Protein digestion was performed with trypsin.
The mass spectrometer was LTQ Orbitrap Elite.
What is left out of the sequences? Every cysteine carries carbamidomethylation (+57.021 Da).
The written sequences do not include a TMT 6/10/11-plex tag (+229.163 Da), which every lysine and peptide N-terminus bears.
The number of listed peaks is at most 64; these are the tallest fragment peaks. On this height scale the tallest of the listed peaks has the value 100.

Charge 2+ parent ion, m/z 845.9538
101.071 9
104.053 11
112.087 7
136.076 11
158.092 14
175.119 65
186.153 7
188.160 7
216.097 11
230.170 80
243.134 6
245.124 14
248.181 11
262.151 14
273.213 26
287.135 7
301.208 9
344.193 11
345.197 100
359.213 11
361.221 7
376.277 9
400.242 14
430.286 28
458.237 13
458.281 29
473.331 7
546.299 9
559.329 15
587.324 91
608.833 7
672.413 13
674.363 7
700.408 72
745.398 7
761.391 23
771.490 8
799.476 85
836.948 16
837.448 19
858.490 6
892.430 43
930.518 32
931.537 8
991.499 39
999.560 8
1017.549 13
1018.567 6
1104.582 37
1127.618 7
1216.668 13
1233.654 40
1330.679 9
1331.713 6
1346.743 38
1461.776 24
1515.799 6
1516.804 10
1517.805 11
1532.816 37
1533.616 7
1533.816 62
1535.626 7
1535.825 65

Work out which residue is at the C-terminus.
Arginine (R).

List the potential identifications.
- DIELVMSQANVSR, probability 99%

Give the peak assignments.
[(175.119, "y1+ +R"), (262.151, "y2+ +S"), (361.221, "y3+ +V"), (546.299, "y5+ +AN"), (674.363, "y6+ +Q"), (761.391, "y7+ +S"), (892.430, "y8+ +M"), (991.499, "y9+ +V"), (1104.582, "y10+ +L"), (345.197, "b1+ +D"), (458.281, "b2+ +I"), (587.324, "b3+ +E"), (700.408, "b4+ +L"), (799.476, "b5+ +V"), (930.518, "b6+ +M"), (1017.549, "b7+ +S"), (1330.679, "b10+ +QAN"), (158.092, "y1-NH3+"), (245.124, "y2-NH3+"), (344.193, "y3-NH3+"), (458.237, "y4-NH3+"), (430.286, "a2+"), (559.329, "a3+"), (672.413, "a4+"), (836.948, "p-H2O++"), (837.448, "p-NH3++"), (216.097, "internal SQ"), (243.134, "internal IE"), (287.135, "internal SQA"), (101.071, "Imm-Q"), (104.053, "Imm-M"), (112.087, "Imm-R-NH3"), (230.170, "tag ion")]

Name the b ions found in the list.
b1, b2, b3, b4, b5, b6, b7 and b10.

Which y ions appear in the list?
y1, y2, y3, y5, y6, y7, y8, y9 and y10.

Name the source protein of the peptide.
Nascent polypeptide associated complex subunit alpha (Naca, M0R9L0), residues 2128 to 2140; the same sequence is also encoded elsewhere (other genes: 1).